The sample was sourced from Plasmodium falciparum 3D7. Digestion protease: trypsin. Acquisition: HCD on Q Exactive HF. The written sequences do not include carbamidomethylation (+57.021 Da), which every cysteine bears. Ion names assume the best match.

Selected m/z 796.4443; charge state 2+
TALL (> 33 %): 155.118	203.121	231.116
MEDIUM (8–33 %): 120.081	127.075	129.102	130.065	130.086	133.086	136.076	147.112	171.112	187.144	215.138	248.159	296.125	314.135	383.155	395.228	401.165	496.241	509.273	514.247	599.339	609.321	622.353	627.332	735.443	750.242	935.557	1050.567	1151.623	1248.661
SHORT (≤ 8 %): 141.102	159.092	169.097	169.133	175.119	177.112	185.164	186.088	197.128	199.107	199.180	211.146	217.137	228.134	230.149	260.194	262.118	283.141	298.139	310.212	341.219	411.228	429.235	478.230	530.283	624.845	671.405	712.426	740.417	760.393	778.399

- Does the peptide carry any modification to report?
  No, none to report.

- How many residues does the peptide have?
  Peptide length = 14 residues.

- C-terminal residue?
  Lysine, symbol K.

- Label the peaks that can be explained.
  147.112 is y1 +K, 248.159 is y2 +T, 395.228 is y3 +F, 509.273 is y4 +N, 622.353 is y5 +I, 735.443 is y6 +L, 935.557 is y8 +SL, 1050.567 is y9 +D, 1151.623 is y10 +T, 1248.661 is y11 +P, 624.845 is y11^2, 231.116 is b2 +VM, 129.102 is y1-H2O, 130.086 is y1-NH3, 230.149 is y2-H2O, 203.121 is a2, 171.112 is internal PT-CO, 199.107 is internal PT, 211.146 is internal LP, 228.134 is internal IN, 262.118 is internal NF, 296.125 is internal PTD-H2O, 314.135 is internal PTD, 341.219 is internal LIN, 401.165 is internal PTDS, 429.235 is internal DSLL, 514.247 is internal PTDSL, 627.332 is internal PTDSLL, 120.081 is imm F

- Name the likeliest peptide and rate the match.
  VMLPTDSLLINFTK (0.99)